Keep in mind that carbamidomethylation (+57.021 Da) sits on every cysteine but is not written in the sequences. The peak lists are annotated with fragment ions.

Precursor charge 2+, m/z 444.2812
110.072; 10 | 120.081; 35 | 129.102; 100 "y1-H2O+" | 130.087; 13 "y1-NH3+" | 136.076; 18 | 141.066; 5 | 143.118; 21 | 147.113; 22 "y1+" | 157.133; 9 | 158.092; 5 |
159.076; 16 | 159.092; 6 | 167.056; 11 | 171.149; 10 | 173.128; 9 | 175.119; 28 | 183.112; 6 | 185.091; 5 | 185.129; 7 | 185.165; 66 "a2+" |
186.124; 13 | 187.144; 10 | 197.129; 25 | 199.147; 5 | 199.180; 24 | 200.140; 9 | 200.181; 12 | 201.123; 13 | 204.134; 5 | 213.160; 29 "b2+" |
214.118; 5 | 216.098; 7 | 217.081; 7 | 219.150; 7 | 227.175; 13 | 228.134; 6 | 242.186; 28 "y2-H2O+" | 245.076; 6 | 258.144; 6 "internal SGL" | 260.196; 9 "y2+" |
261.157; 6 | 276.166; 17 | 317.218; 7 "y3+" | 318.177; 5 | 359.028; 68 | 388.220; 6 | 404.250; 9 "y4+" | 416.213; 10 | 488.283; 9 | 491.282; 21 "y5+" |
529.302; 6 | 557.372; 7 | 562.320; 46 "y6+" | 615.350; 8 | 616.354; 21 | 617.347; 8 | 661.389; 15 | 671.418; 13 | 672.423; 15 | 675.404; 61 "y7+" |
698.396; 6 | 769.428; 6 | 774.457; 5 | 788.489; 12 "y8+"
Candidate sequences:
* VLIASSGLK [0.99]
Chemical formula: C40H74N10O12
Precursor mass error: -1.0 ppm
Matched intensity: 42%
Bonds covered: 8 of 8
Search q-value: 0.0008
Protein: Succinate--CoA ligase [ADP-forming] subunit beta, mitochondrial (GEV33_013724, A0A8J6H725)
Residues: 404-412
Species: Tenebrio molitor
Precursor neutral mass: 886.548 Da
Residues the ladder does not order: none

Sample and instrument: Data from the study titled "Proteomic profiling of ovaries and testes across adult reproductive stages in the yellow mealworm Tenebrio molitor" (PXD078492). Origin (species): Tenebrio molitor. The study profiles the proteomes of adult yellow mealworm gonads to follow reproductive ageing. Ovaries and testes were taken from one eclosion cohort at 1, 20 and 50 days after eclosion: newly emerged adults, peak oviposition and post-peak. Sample details: material: ovary; time: 1 days post-eclosion. Protein cleavage by trypsin. Peptides were fragmented with HCD and the spectra were recorded on Q Exactive HF.